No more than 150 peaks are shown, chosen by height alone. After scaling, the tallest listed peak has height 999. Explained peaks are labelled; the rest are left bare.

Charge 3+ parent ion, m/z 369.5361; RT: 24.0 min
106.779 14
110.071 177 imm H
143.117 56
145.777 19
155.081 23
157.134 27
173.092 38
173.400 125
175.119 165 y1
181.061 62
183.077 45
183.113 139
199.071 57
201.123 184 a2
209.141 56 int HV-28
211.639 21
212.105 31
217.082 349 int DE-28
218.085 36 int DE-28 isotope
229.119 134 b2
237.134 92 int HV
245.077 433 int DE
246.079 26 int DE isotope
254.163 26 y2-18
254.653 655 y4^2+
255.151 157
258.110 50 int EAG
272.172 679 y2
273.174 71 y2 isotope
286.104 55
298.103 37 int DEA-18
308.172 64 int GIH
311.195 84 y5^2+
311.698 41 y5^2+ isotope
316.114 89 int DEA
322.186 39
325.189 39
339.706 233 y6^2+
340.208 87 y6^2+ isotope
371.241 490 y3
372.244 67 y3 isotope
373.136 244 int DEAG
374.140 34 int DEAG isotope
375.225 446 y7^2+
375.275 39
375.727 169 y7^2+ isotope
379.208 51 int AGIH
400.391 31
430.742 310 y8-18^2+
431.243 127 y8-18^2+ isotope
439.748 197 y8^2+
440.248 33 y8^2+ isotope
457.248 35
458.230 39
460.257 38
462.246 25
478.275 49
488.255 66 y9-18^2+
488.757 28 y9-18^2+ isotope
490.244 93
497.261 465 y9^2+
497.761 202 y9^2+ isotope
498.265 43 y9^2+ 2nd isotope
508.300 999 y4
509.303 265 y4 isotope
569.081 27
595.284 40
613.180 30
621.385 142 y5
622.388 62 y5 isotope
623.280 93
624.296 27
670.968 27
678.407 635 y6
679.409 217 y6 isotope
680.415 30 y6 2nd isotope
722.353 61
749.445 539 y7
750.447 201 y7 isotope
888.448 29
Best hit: LDEAGIHVPR
ID confidence: 0.99
Modifications: none
Chemical formula: C48H79N15O15
Calculated mass: 1105.5880 Da
Share of listed intensity explained: 86%
Bonds covered: 9 of 9
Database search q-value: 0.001
From protein: NADH-quinone oxidoreductase (nqo3, A0A0D8FYQ4)
Measured neutral mass: 1105.586 Da

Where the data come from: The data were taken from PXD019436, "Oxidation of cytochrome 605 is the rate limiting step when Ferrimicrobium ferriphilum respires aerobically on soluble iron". The specimen is from Ferrimicrobium acidiphilum DSM 19497. Sample conditions: run type: fraction series; strain: DSM 19497; material: cells; fraction: basic reverse phase fraction 06. Proteins were cut into peptides with trypsin. These are HCD spectra acquired on Orbitrap Fusion.